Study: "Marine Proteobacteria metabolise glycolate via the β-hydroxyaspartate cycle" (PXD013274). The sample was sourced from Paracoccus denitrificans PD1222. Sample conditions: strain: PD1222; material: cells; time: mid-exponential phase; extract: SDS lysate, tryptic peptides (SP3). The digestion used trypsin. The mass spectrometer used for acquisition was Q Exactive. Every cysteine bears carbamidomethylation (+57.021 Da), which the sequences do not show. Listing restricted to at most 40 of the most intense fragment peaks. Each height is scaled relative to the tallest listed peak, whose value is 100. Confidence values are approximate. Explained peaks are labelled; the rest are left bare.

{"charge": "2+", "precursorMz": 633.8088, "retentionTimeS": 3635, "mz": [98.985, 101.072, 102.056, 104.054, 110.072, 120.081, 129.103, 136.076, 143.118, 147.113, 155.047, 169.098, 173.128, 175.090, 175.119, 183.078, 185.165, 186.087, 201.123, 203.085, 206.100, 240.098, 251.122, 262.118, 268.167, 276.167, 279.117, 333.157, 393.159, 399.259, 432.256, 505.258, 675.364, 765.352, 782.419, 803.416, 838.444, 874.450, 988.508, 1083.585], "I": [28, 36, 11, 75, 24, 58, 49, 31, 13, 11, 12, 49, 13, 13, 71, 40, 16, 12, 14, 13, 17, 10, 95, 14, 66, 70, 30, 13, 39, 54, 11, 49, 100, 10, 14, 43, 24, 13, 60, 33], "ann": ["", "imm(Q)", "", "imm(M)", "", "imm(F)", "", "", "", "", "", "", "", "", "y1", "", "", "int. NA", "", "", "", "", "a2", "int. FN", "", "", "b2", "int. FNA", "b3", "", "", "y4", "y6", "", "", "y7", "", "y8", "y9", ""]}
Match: MFNAQGIGLCR (almost certain, 99%)
Modifications: only the fixed ones | Molecular formula: C53H87N17O15S2 | Error: +1.7 ppm | Backbone bonds with an ion: 6 of 10 | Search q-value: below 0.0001 | Neutral mass: 1265.603 Da | Stretches of unproven order: M1-F2, G6-I7, G8-C10